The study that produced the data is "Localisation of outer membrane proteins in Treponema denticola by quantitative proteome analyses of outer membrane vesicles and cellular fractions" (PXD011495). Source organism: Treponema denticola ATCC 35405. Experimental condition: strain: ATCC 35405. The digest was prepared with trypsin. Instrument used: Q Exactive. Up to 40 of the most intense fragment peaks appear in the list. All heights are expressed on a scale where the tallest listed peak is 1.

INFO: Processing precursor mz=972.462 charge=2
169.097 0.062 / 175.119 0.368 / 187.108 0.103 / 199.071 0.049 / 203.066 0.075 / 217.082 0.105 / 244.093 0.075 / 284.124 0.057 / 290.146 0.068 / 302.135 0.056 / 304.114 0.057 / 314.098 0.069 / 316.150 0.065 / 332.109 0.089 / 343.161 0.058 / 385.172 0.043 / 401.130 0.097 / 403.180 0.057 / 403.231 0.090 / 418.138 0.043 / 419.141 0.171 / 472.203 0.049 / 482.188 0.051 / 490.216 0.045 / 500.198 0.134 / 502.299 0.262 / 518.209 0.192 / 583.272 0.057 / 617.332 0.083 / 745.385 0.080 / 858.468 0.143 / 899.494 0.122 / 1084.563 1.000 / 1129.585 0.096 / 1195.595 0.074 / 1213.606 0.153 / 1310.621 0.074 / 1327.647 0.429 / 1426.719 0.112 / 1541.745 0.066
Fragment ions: y1 at 175.12, y2 at 290.15, y3 at 403.23, y4 at 502.30, y6 at 745.39, y7 at 858.47, y9 at 1084.56, y10 at 1213.61, y11 at 1327.65, y12 at 1426.72, y13 at 1541.75, b2 at 187.11, b3 at 302.14, b4 at 403.18, b5 at 518.21, y10-H2O at 1195.60, y11-NH3 at 1310.62, b2-H2O at 169.10, b3-H2O at 284.12, b4-H2O at 385.17, b5-H2O at 500.20, a5 at 490.22, int DT-H2O at 199.07, int SD at 203.07, int DT at 217.08, int NE at 244.09, int SDT at 304.11, int DTD-H2O at 314.10, int TDV at 316.15, int DTD at 332.11, int VNE at 343.16, int SDTD at 419.14, int PELQD at 583.27
Sequence: VSDTDVNEPELQDVIDR
P(correct): 99%
Mods: none; Molecular formula: C80H130N22O34; Calculated monoisotopic mass: 1942.9120 Da; Cleavages seen: 13 of 16; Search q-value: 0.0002; Taxon: Treponema denticola; Measured neutral mass: 1942.909 Da; Stretches of unproven order: V1-S2, P9-E10, Q12-D13